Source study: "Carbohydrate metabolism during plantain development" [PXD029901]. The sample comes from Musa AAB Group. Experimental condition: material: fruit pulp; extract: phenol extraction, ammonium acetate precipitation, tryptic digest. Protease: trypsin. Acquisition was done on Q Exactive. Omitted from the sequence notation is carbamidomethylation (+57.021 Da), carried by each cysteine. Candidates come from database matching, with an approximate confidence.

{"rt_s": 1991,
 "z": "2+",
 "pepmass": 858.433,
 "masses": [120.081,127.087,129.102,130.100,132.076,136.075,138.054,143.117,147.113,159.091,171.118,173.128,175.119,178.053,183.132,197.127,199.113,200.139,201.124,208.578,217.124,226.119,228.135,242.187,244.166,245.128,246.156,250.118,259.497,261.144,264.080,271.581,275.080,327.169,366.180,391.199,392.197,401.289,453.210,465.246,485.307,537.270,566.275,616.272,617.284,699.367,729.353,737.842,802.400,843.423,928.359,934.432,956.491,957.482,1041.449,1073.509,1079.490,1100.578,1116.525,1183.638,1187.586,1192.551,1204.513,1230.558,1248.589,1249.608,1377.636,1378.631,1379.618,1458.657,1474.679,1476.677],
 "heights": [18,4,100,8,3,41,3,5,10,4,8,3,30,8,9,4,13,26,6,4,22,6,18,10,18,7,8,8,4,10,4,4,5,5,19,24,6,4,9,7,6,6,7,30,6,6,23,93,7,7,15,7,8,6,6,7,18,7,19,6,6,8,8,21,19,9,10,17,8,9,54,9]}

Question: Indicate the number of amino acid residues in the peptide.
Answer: The peptide is 13 residues long.

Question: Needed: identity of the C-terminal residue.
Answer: Arginine, symbol R.

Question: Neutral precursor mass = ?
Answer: Using (m/z − 1.00728) × 2, the mass is 1714.851 Da.

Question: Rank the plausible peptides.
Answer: {"LKPFNCNLLYYDR": "99%"}

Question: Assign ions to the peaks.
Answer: 737.84 y11^2; 1474.68 y11; 136.08 imm Y; 175.12 y1; 616.27 y4; 729.35 y5; 1230.56 y9; 1116.53 y8; 120.08 imm F; 242.19 b2; 1377.64 y10; 453.21 y3; 956.49 y7; 1100.58 b9

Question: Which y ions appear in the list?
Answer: y1, y3, y4, y5, y7, y8, y9, y10 and y11.

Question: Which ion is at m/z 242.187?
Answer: The identity of the m/z 242.187 peak is b2: the first 2 residues (LK), charge 1+.

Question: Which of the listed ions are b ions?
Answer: b2 and b9.